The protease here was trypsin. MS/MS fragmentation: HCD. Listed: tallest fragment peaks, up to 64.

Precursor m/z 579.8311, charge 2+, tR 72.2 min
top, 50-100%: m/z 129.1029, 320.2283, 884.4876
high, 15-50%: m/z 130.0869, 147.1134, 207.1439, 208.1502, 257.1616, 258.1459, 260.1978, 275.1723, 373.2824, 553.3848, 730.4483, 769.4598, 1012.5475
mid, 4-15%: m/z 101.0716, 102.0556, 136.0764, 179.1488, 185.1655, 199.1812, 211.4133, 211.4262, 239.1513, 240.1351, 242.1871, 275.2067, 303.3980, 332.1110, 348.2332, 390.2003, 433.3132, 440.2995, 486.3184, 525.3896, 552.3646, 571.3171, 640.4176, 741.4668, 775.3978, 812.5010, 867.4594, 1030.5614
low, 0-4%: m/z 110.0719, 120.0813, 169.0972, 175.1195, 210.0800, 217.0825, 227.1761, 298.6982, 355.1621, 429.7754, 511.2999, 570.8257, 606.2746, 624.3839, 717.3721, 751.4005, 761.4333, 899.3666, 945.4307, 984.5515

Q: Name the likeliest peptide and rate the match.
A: RLGLLSEDQK
P(correct): 99%
Also possible: none in contention

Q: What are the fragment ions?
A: 101.0716 is imm Q, 102.0556 is imm E, 129.1029 is y1-H2O, 130.0869 is y1-NH3, 147.1134 is y1, 199.1812 is internal LL-CO, 217.0825 is internal SE, 227.1761 is internal LL, 257.1616 is y2-H2O, 258.1459 is y2-NH3, 275.1723 is y2, 332.1110 is internal SED, 390.2003 is y3, 440.2995 is b4, 525.3896 is a5, 553.3848 is b5, 570.8257 is precursor-H2O^2, 571.3171 is precursor-NH3^2, 606.2746 is y5, 640.4176 is b6, 741.4668 is a7, 769.4598 is b7, 867.4594 is b8-NH3, 884.4876 is b8, 984.5515 is a9, 1012.5475 is b9

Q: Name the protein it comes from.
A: GH23390p (Dmel\CG6028, Q95SI7), residues 20 to 29.

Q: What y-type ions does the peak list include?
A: y1, y2, y3 and y5.

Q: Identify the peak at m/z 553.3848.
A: The ion observed at m/z 553.3848 is b5. It represents the first 5 residues (RLGLL), charge 1+.

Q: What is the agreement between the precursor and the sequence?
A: Against the calculated m/z of 579.8275, the error is +6.2 ppm.